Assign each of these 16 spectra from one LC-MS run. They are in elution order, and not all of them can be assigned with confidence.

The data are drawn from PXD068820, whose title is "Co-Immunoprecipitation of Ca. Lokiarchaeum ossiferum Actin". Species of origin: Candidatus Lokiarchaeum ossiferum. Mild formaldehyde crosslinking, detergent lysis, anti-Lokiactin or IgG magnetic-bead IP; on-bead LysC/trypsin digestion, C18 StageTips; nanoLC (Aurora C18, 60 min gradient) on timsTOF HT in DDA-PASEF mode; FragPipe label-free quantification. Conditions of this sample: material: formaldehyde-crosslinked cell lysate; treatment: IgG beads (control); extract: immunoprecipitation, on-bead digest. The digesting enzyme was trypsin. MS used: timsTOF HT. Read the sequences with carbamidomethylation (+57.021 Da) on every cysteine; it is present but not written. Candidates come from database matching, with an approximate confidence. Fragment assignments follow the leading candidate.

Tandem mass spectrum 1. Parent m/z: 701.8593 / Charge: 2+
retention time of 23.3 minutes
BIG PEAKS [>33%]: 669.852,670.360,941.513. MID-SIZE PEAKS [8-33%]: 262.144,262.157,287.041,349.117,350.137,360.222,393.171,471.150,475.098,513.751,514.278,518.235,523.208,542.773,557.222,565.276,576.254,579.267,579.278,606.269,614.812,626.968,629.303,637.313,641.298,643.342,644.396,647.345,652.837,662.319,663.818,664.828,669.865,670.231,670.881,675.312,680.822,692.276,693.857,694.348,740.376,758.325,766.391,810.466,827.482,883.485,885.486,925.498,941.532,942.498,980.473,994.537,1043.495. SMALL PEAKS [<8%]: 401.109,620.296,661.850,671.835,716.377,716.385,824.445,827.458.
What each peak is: 349.117 = b3 | 360.222 = y3 | 576.254 = b5 | 579.267 = b10^2 | 620.296 = b11-17^2 | 827.482 = y7 | 941.513 = y8 | 1043.495 = b9
Candidates:
1) SM(ox)NINPDRVNVK (prob. 90%)
Monoisotopic mass: 1401.7034 Da
From protein: 3-ketoacyl-CoA thiolase (NEF87_001314, A0ABY6HRC0)
Protein positions: 372-383

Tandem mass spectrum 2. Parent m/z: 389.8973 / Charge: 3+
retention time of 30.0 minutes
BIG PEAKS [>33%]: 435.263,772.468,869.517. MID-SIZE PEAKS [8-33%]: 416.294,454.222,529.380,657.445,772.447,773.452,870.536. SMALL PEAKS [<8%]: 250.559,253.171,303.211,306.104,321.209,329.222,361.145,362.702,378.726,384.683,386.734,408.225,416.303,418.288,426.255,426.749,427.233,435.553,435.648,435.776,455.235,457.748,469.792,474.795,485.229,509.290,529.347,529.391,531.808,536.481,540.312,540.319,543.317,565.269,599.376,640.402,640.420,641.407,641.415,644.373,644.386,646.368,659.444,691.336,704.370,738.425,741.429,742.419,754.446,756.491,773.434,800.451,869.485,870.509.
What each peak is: 303.211 = y2 | 329.222 = y5^2 | 386.734 = y6^2 | 416.294 = y3 | 426.255 = y7-18^2 | 426.749 = y7-17^2 | 435.263 = y7^2 | 529.380 = y4 | 540.312 = y9-17^2 | 640.420 = y5-17 | 657.445 = y5 | 754.446 = y6-18 | 772.468 = y6 | 869.517 = y7
Candidates:
1) ANIPDQIIRK (prob. 99%)
Monoisotopic mass: 1166.6772 Da
From protein: Xaa-Pro dipeptidase (NEF87_002979, A0ABY6HW64)
Protein positions: 282-291

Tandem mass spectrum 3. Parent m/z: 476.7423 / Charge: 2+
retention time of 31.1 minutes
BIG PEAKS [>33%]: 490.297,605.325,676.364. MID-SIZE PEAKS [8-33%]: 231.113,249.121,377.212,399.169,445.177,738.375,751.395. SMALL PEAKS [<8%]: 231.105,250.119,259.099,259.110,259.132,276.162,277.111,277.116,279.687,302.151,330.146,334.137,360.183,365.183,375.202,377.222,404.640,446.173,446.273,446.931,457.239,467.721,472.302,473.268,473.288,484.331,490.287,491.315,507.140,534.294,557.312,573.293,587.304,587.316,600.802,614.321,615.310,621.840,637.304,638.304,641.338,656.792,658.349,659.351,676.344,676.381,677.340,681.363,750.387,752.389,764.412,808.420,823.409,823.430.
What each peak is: 249.121 = a2 | 259.110 = b2-18 | 276.162 = y2 | 277.116 = b2 | 330.146 = b3-18 | 334.137 = internal-FAD | 360.183 = y3-17 | 377.212 = y3 | 445.177 = b4-18 | 473.268 = y4-17 | 490.297 = y4 | 587.316 = y5-18 | 605.325 = y5 | 658.349 = y6-18 | 676.364 = y6 | 823.430 = y7
Candidates:
1) EFADLTTR (prob. 99%)
Monoisotopic mass: 951.4662 Da
From protein: Enolase (eno, A0ABY6HQ76)
Protein positions: 303-310

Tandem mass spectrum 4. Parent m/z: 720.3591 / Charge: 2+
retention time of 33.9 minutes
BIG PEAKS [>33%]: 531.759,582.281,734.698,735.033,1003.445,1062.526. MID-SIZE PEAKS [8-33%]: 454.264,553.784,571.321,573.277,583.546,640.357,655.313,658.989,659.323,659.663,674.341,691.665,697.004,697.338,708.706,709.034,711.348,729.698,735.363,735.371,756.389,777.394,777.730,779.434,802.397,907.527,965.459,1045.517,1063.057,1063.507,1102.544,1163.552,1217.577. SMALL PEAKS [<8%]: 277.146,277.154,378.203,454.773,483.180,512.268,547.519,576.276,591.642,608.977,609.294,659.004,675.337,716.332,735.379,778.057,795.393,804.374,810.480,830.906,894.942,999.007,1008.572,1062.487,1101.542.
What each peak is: 277.154 = b2 | 378.203 = b3 | 531.759 = y10^2 | 573.277 = y11-18^2 | 582.281 = y11^2 | 655.313 = y12-17^2 | 674.341 = y6 | 711.348 = precursor-18^2 | 802.397 = y8 | 965.459 = y9 | 1062.526 = y10 | 1163.552 = y11
Candidates:
1) IYTPYGAPSDEVK (prob. 90%)
Monoisotopic mass: 1438.6980 Da
From protein: S-methyl-5'-thioadenosine phosphorylase (mtnP, A0ABY6HSH6)
Protein positions: 30-42

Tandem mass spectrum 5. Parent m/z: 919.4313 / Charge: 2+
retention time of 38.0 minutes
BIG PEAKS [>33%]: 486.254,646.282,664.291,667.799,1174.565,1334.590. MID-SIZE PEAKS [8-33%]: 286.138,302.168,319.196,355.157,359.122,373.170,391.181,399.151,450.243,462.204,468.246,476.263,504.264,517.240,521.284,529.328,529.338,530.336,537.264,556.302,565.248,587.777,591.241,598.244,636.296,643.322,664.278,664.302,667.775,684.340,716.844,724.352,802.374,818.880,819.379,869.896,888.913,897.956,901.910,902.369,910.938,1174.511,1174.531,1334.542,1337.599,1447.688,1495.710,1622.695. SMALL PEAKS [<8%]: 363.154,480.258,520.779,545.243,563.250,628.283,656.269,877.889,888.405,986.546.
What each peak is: 286.138 = b3-18 | 302.168 = y3-17 | 319.196 = y3 | 373.170 = b4-18 | 391.181 = b4 | 462.204 = internal-TSIC | 486.254 = b5-18 | 504.264 = b5 | 529.338 = y5 | 587.777 = y10^2 | 646.282 = b6-18 | 664.302 = b6 | 667.799 = y11^2 | 724.352 = y12^2 | 1174.565 = y10 | 1334.590 = y11 | 1447.688 = y12
Candidates:
1) TTTSICPECMQPITAK (prob. 90%)
Monoisotopic mass: 1836.8420 Da
From protein: 7,8-dihydro-6-hydroxymethylpterin dimethyltransferase (NEF87_003027, A0ABY6HT98)
Protein positions: 9-24

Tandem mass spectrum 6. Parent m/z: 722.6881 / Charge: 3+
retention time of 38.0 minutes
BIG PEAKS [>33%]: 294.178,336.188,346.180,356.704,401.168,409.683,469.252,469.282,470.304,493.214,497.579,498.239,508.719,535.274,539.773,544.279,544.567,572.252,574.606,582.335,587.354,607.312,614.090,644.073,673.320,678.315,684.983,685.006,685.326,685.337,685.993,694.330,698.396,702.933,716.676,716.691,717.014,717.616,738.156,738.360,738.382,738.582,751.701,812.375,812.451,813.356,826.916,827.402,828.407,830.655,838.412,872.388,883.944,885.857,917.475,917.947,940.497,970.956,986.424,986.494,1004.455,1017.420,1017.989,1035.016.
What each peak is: 469.252 = y4 | 582.335 = y5 | 716.691 = precursor-18^3 | 717.014 = precursor-17^3 | 826.916 = y14^2 | 917.947 = b16^2 | 940.497 = y8 | 1017.989 = y18-18^2
Candidates:
1) LPTSDPMENLQETQIHQGK (prob. 90%)
Monoisotopic mass: 2165.0423 Da
From protein: Zinc-ribbon domain-containing protein (NEF87_000664, A0ABY6HLJ1)
Protein positions: 28-46

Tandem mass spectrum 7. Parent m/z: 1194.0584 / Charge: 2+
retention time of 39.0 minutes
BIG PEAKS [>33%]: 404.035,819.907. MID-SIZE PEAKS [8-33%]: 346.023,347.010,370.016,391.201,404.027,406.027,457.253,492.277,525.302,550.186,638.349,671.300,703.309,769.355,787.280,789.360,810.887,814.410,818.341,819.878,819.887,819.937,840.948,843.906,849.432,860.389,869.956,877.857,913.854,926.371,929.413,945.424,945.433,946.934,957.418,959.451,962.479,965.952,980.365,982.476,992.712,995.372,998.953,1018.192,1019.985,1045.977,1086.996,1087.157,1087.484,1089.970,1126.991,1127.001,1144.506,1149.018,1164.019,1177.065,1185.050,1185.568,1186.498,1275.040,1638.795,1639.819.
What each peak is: 391.201 = y3 | 525.302 = b5-18 | 769.355 = y7 | 982.476 = y10 | 1086.996 = y21^2 | 1185.050 = precursor-18^2
Candidates:
1) TIITNPASCSTVCGGVGGYTPM(ox)K (prob. 60%)
2) none of these (prob. 40%)

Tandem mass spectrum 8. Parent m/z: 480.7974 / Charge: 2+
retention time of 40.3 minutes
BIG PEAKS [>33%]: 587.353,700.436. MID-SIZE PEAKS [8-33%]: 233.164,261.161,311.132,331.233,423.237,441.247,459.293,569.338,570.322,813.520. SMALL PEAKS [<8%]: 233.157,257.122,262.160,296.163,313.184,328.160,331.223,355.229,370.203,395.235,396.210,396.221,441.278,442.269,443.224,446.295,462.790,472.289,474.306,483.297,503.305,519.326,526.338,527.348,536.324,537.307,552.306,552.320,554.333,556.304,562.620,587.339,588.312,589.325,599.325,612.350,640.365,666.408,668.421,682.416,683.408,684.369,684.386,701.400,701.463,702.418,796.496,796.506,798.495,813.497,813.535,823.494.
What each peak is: 233.164 = a2 | 261.161 = b2 | 328.160 = internal-QQA | 331.233 = y3 | 441.247 = internal-IQQA | 442.269 = y4-17 | 459.293 = y4 | 472.289 = precursor-17^2 | 483.297 = internal-LIQQ | 570.322 = y5-17 | 587.353 = y5 | 612.350 = b5-18 | 683.408 = y6-17 | 684.369 = b6-17 | 700.436 = y6 | 701.400 = b6 | 796.496 = y7-17 | 813.520 = y7
Candidates:
1) FLIQQAIK (prob. 99%)
Monoisotopic mass: 959.5804 Da
From protein: ATP-binding protein (NEF87_004730, A0ABY6HY34)
Protein positions: 565-572

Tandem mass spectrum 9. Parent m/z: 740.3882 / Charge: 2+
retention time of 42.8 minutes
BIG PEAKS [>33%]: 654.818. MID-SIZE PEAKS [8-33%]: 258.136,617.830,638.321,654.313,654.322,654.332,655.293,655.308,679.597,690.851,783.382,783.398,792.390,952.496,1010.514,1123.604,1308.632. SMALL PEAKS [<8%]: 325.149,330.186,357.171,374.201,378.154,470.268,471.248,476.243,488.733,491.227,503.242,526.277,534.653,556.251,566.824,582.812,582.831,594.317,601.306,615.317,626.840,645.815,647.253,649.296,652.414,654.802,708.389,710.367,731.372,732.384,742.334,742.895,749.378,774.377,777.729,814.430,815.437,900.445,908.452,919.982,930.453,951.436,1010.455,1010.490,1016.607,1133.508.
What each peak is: 357.171 = b3 | 470.268 = b4 | 617.830 = y11-17^2 | 731.372 = precursor-18^2 | 783.382 = y7 | 1010.514 = y9 | 1123.604 = y10
Candidates:
1) LDQLNIYDSASIK (prob. 90%)
Monoisotopic mass: 1478.7617 Da
From protein: Uncharacterized protein (NEF87_002897, A0ABY6HW77)
Protein positions: 247-259

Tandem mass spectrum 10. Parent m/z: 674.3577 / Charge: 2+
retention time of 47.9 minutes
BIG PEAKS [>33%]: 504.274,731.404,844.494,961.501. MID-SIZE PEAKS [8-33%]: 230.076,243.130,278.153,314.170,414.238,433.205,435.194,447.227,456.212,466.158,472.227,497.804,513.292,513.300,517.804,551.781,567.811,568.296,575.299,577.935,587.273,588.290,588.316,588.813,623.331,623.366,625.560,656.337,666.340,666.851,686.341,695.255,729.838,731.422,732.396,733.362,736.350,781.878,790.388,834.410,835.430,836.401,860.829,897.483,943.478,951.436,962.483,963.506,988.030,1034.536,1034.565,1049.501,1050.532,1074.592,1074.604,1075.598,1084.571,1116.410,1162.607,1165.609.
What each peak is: 414.238 = b4 | 513.300 = b5 | 736.350 = y6 | 835.430 = y7 | 1049.501 = y9 | 1162.607 = y10
Candidates:
1) GKLDVVEELMSK (prob. 90%)
Monoisotopic mass: 1346.7116 Da
From protein: Uncharacterized protein (NEF87_004051, A0ABY6HWK5)
Protein positions: 431-442

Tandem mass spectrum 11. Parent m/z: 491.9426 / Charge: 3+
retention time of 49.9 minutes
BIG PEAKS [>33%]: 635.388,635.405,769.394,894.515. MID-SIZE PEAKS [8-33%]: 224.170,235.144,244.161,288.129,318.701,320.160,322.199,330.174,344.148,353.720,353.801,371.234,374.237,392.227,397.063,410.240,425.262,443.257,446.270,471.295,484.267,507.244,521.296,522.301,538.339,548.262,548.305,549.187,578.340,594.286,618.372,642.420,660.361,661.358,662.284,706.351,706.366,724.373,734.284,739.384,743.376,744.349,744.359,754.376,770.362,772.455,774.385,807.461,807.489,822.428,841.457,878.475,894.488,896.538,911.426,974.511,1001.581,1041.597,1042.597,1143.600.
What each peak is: 320.160 = b3 | 353.720 = y6^2 | 425.262 = y3 | 521.296 = y9^2 | 538.339 = y4 | 618.372 = y5-17 | 635.405 = y5 | 807.489 = y7 | 894.515 = y8 | 1041.597 = y9 | 1042.597 = y9+i
Candidates:
1) GVYLFSTAPIHIR (prob. 99%)
Monoisotopic mass: 1472.8140 Da
From protein: beta-galactosidase (NEF87_002912, A0ABY6HW91)
Protein positions: 209-221

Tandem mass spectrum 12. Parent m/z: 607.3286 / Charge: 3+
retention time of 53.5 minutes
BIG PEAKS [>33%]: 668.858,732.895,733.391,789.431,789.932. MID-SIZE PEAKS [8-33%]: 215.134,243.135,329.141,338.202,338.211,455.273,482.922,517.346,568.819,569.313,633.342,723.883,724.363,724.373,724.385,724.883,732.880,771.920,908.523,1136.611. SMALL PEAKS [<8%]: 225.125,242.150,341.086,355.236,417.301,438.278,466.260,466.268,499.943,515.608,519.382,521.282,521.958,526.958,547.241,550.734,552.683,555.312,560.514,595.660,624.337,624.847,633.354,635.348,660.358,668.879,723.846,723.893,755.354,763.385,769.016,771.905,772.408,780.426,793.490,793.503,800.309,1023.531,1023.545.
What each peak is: 225.125 = b2-18 | 242.150 = internal-LQ | 243.135 = b2 | 338.211 = b3-18 | 355.236 = internal-ILQ | 466.268 = b4-18 | 517.346 = y4 | 555.312 = b5 | 568.819 = y9^2 | 624.337 = y10-18^2 | 633.342 = y10^2 | 668.858 = y11^2 | 723.883 = y12-18^2 | 724.373 = y12-17^2 | 732.895 = y12^2 | 733.391 = y12^2+i | 780.426 = b7-17 | 789.431 = y13^2 | 789.932 = y13^2+i | 793.490 = y6 | 908.523 = y7 | 1023.545 = y8
Candidates:
1) EILQAELDDYLTLRK (prob. 99%)
Monoisotopic mass: 1818.9727 Da
From protein: S-adenosylmethionine synthase (NEF87_002542, A0ABY6HTQ9)
Protein positions: 384-398

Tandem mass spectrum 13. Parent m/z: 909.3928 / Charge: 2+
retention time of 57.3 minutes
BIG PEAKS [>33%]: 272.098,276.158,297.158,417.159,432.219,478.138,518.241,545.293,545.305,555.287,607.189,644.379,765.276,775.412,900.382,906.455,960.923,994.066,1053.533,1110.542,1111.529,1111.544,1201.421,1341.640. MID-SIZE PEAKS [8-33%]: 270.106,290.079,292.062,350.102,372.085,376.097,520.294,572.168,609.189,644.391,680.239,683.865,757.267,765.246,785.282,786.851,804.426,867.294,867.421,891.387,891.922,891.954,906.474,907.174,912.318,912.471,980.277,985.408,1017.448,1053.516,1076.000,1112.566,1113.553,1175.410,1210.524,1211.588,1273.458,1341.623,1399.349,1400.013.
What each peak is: 417.159 = internal-GEET | 432.219 = y4 | 478.138 = b4 | 545.305 = y5 | 607.189 = b5 | 644.379 = y6 | 765.246 = b7 | 775.412 = y7 | 900.382 = precursor-18^2 | 906.455 = y8 | 912.318 = b8 | 1053.516 = y9 | 1110.542 = y10 | 1211.588 = y11 | 1273.458 = b11
Candidates:
1) CMGEETGFMMVIADAR (prob. 99%)
Monoisotopic mass: 1816.7616 Da
From protein: Dihydrolipoyl dehydrogenase (NEF87_001197, A0ABY6HN38)
Protein positions: 419-434

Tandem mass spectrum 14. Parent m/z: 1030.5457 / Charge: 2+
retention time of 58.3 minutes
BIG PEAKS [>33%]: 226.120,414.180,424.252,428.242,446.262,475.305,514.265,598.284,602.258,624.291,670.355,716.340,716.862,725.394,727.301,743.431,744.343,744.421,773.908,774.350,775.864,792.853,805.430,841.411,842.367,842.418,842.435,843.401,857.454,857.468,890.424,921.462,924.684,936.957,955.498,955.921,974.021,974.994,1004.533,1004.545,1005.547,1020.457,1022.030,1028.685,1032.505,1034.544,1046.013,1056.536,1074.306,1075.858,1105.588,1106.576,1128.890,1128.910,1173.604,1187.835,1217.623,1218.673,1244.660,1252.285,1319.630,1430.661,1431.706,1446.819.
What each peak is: 446.262 = y4 | 743.431 = y7 | 842.418 = b8 | 857.468 = y8 | 955.498 = b9 | 1004.545 = y9 | 1005.547 = y9+i | 1022.030 = precursor-17^2 | 1056.536 = b10 | 1105.588 = y10 | 1218.673 = y11
Candidates:
1) LPSAMDQVLTFNPTVEVAK (prob. 90%)
Monoisotopic mass: 2059.0660 Da
From protein: RmlD-like substrate binding domain-containing protein (NEF87_004328, A0ABY6HWZ3)
Protein positions: 185-203

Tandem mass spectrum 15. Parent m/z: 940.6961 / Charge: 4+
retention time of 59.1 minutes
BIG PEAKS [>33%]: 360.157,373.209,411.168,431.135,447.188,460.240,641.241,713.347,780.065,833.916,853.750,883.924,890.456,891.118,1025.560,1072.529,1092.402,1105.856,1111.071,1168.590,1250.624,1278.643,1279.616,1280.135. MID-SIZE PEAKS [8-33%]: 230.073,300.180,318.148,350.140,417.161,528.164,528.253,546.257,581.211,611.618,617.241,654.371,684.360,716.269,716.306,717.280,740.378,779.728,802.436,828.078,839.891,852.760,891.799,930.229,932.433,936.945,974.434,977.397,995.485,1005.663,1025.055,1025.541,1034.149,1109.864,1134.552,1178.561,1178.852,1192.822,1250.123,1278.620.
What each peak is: 318.148 = internal-VMS | 360.157 = b3 | 417.161 = internal-SVDD | 447.188 = b4 | 528.253 = b5-18 | 546.257 = b5 | 654.371 = y6 | 713.347 = y13^2 | 833.916 = y15^2 | 852.760 = y24^3 | 890.456 = y16^2 | 995.485 = y28^3 | 1025.055 = y19^2 | 1025.560 = y19^2+i | 1111.071 = y21^2 | 1168.590 = y22^2 | 1250.123 = y23^2 | 1250.624 = y23^2+i | 1278.620 = y24^2
Candidates:
1) EVMSVDDAEDLGYDGDGIVIQIHDTGVDFGHTALR (prob. 90%)
Monoisotopic mass: 3758.7370 Da
From protein: Peptidase S8/S53 domain-containing protein (NEF87_001474, A0ABY6HNV3)
Protein positions: 191-225

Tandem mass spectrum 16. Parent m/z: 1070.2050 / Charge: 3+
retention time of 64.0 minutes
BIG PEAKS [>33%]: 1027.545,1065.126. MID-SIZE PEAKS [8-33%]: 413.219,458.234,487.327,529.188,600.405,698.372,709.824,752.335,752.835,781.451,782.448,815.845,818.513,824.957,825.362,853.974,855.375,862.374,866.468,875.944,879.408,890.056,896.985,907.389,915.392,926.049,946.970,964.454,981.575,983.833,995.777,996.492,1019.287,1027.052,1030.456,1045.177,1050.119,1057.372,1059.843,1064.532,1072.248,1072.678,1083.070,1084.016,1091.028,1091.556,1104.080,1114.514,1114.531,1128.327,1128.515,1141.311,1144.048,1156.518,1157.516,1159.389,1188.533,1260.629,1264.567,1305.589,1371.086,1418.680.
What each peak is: 487.327 = y4 | 600.405 = y5 | 752.335 = b13^2 | 752.835 = b13^2+i | 781.451 = y14^2 | 815.845 = b15-17^2 | 818.513 = y7 | 824.957 = y15^2 | 896.985 = y17^2 | 981.575 = y8 | 1027.052 = y19^2 | 1064.532 = precursor-17^3 | 1114.514 = b21^2 | 1156.518 = b10 | 1157.516 = b10+i
Candidates:
1) LFGCEHANVQPYSGSPANQAVYFALLNLK (prob. 90%)
Monoisotopic mass: 3207.5812 Da
From protein: Serine hydroxymethyltransferase (glyA, A0ABY6HW69)
Protein positions: 84-112